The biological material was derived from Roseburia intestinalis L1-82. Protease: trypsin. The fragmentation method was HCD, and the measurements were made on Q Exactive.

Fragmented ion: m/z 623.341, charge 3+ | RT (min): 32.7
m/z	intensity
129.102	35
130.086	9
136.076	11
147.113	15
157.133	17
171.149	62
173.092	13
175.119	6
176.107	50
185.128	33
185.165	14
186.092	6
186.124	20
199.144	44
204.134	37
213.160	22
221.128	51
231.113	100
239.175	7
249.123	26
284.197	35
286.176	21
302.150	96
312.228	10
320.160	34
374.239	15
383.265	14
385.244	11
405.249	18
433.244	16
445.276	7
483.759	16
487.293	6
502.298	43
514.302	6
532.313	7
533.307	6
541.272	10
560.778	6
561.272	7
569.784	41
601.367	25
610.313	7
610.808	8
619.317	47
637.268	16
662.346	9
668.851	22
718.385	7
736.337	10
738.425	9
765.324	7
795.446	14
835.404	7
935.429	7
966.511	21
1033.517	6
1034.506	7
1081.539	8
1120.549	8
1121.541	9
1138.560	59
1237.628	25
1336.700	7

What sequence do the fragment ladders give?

The precursor's neutral mass is 1867.001 Da, given m/z 623.341 and charge 3+.

y series (read from the C-terminus; start 19.018, water plus a proton):
y1 147.113: +128.095 = K
y2 204.134: +57.021 = G
y4 374.239: +170.105 = possibly A + V, or G + L/I
y5 445.276: +71.037 = A
y6 502.298: +57.022 = G
y7 601.367: +99.069 = V
y8 738.425: +137.058 = H
y9 795.446: +57.021 = G
y11 966.511: +171.065 = possibly G + N
y12 1081.539: +115.028 = D
y13 1138.560: +57.021 = G
y14 1237.628: +99.068 = V
y15 1336.700: +99.072 = V
Gap from the last y ion to MH+: 531.31 = an unresolved gap

b series | from N-terminus | start H+ (1.007):
b2 249.123: +248.116 = possibly F + T
b3 320.160: +71.037 = A
b4 433.244: +113.084 = L/I
b5 532.313: +99.069 = V

So far the sequence reads (248.116 Da)ALVVVGD(171.065 Da)GHVGA(170.105 Da)GK, with masses in place of the unread parts. L is written for L/I.

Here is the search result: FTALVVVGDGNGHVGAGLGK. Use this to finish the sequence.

- FT: calculated 248.116, observed 248.116
- GN: calculated 171.064, observed 171.065
- GL: calculated 170.106, observed 170.105
Whole peptide: calculated 1866.995 Da, measured 1867.001.

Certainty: confident, 99%
Annotation: b2-H2O+ at 231.11 | b3-H2O+ at 302.15 | internal VV-CO at 171.15 | y13+ at 1138.56 | a2+ at 221.13 | y14++ at 619.32 | internal VV at 199.14 | y6+ at 502.30 | y13++ at 569.78 | y2+ at 204.13 | internal ALV at 284.20 | y1-H2O+ at 129.10 | b3+ at 320.16 | internal AL at 185.13 | b2+ at 249.12 | y14+ at 1237.63 | y7+ at 601.37 | y15++ at 668.85 | internal LV at 213.16 | internal TAL at 286.18 | y11+ at 966.51 | y2-H2O+ at 186.12 | a4+ at 405.25 | internal AL-CO at 157.13 | b4+ at 433.24 | y11++ at 483.76 | y1+ at 147.11 | y4+ at 374.24 | internal LV-CO at 185.17 | y9+ at 795.45 | internal ALVV at 383.27 | internal TA at 173.09 | internal TALV at 385.24 | y12++ at 541.27 | internal LVV at 312.23 | y8+ at 738.43 | y1-NH3+ at 130.09 | y13-NH3+ at 1121.54 | y12+ at 1081.54 | y14-NH3++ at 610.81 | y13-H2O+ at 1120.55 | y16++ at 718.39 | y13-NH3++ at 561.27 | y15+ at 1336.70 | b5+ at 532.31 | y5+ at 445.28 | y14-H2O++ at 610.31 | b5-H2O+ at 514.30 | y13-H2O++ at 560.78